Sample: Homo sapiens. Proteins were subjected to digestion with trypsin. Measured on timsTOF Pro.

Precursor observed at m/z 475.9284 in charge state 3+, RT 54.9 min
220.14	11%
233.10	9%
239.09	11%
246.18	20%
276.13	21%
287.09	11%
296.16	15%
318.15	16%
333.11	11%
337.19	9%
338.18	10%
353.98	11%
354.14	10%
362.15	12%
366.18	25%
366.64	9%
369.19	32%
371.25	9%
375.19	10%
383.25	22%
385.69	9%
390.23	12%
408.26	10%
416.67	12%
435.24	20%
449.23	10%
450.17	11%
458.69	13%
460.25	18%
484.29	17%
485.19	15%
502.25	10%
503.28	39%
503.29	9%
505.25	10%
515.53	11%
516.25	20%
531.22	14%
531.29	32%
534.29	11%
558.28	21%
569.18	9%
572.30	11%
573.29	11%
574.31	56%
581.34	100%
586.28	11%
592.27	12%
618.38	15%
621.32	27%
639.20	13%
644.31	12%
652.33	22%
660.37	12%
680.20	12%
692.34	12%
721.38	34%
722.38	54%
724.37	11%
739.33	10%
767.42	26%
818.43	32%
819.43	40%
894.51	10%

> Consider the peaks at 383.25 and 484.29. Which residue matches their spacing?
The spacing comes out at 101.04. That corresponds to threonine (T), residue mass 101.05.

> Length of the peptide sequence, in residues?
It has 12 residues.

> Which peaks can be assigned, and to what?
{"246.18": "y2+ +VK", "383.25": "y3+ +H", "484.29": "y4+ +T", "581.34": "y5+ +P", "767.42": "y6+ +W", "276.13": "b2+ +FQ", "460.25": "b4+ +LA", "531.29": "b5+ +A", "338.18": "THV internal", "435.24": "PTHV internal"}

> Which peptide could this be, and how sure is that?
FQLAAQWPTHVK - very high, 99%

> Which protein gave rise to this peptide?
Phosphofurin acidic cluster sorting protein 1 (PACS1, Q6VY07), residues 939 to 950.

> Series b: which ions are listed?
b2, b4 and b5.

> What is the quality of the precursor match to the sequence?
The calculated m/z comes out at 475.9261, for an error of +4.8 ppm.